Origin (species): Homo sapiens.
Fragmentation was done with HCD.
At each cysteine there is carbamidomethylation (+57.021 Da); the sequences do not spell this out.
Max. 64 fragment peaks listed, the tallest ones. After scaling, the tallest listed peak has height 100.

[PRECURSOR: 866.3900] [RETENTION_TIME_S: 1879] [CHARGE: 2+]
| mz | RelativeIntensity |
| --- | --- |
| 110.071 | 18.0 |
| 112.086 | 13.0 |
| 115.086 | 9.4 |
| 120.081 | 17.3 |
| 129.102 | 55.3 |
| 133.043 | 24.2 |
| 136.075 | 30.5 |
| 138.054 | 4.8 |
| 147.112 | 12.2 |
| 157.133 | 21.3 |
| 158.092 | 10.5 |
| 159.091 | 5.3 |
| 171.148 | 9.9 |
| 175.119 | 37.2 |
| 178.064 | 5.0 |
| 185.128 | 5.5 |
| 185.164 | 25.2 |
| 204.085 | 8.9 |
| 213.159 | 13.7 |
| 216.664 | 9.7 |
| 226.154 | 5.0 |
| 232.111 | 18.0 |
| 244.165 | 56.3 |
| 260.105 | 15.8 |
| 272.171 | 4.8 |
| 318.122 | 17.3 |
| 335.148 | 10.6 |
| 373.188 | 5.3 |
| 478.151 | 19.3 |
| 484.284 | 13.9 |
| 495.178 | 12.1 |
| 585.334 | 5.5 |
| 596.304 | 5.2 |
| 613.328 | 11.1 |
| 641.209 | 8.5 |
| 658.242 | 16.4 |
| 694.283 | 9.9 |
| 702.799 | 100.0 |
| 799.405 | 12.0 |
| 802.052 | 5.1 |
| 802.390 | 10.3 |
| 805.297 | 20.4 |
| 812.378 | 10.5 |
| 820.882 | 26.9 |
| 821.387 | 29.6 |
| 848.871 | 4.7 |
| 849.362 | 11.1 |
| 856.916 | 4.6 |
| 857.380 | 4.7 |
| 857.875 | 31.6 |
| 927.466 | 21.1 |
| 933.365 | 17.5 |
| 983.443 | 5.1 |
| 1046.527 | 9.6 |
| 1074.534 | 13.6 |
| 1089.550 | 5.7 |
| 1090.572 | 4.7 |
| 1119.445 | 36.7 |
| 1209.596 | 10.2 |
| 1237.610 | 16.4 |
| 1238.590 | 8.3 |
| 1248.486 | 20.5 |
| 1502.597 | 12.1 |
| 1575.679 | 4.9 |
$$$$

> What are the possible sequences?
VLDREWQFYCCR, very strong

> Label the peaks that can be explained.
y1+ (175.12) | y2+ (335.15) | y3+ (495.18) | y4+ (658.24) | y6+ (933.37) | y7+ (1119.45) | y8+ (1248.49) | y9++ (702.80) | b2+ (213.16) | b4+ (484.28) | b5+ (613.33) | b6+ (799.41) | b7+ (927.47) | b8+ (1074.53) | y1-NH3+ (158.09) | y2-NH3+ (318.12) | y3-NH3+ (478.15) | y4-NH3+ (641.21) | y9-NH3++ (694.28) | y10-NH3+ (1502.60) | b5-NH3+ (596.30) | a2+ (185.16) | a5+ (585.33) | precursor-H2O++ (857.38) | precursor-NH3++ (857.88) | Imm-R-NH3 (112.09) | Imm-F (120.08) | Imm-C(cam) (133.04) | Imm-Y (136.08) | Imm-W (159.09)

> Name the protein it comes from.
Dermatopontin (DPT, Q07507), residues 123 to 134.

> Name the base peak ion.
The ion y9++ gives the peak at m/z 702.799; it corresponds to the last 9 residues (REWQFYCCR), charge 2+.

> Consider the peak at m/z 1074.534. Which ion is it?
The m/z 1074.534 peak is b8+, meaning the first 8 residues (VLDREWQF), charge 1+.